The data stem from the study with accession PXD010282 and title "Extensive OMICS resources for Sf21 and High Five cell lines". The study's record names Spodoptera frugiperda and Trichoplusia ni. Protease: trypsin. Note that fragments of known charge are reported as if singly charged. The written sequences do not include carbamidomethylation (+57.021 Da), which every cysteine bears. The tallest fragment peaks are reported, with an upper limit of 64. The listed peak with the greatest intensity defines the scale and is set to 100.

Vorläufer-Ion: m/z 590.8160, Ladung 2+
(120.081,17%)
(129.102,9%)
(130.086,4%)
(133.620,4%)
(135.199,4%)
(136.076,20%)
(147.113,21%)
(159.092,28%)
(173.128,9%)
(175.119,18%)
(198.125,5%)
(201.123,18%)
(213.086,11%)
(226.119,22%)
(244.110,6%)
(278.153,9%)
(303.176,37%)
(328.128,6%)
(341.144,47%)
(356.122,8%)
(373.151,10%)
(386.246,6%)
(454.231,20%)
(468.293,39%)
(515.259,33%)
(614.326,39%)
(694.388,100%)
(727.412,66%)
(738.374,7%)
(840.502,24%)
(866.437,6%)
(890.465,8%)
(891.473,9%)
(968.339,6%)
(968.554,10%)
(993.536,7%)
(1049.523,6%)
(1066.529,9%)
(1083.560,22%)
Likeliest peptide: PDQLIVPDGAR (prob. 90%)
Modifications: none; Elemental formula: C51H85N15O17; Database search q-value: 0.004; Observed mass: 1179.617 Da
Matched peaks: y1 (175.119); b2 (213.086); y3 (303.176); b3 (341.144); b4 (454.231); y5 (515.259); y6 (614.326); y7 (727.412); y8 (840.502); y9 (968.554); y10 (1083.560)